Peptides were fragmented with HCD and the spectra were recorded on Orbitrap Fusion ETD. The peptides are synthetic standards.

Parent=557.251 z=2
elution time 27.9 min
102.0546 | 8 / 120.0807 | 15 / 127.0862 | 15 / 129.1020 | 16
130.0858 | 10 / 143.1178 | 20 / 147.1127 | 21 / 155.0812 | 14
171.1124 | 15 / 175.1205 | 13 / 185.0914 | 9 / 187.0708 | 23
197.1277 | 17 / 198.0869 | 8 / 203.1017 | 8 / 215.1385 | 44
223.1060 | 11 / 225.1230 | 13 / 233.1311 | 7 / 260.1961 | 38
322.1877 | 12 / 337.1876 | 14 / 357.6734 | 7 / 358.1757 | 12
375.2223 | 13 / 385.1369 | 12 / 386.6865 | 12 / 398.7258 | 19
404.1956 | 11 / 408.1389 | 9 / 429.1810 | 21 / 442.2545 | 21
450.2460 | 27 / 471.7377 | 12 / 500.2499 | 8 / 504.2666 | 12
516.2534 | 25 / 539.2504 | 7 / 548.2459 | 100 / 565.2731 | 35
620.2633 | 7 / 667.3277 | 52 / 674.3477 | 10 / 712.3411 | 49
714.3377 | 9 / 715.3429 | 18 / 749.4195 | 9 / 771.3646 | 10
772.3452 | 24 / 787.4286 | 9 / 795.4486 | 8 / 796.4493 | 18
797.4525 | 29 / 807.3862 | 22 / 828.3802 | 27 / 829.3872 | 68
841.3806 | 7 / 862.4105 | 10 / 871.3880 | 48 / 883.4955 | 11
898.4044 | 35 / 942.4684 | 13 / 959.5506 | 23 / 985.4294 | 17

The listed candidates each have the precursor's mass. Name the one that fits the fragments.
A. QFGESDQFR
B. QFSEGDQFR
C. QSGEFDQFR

C, which is QSGEFDQFR. Ion types: b and y; matched: 5 for A, 5 for B and 8 for C.

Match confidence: 0.99
Labelled peaks: immonium E 102.0546; immonium F 120.0807; y1 175.1205; b2-H2O 198.0869; y2 322.1877; b4-NH3 385.1369; y3 450.2460; prec-H2O²⁺ 548.2459; y4 565.2731; y5 712.3411; y6 841.3806; y7 898.4044; y8 985.4294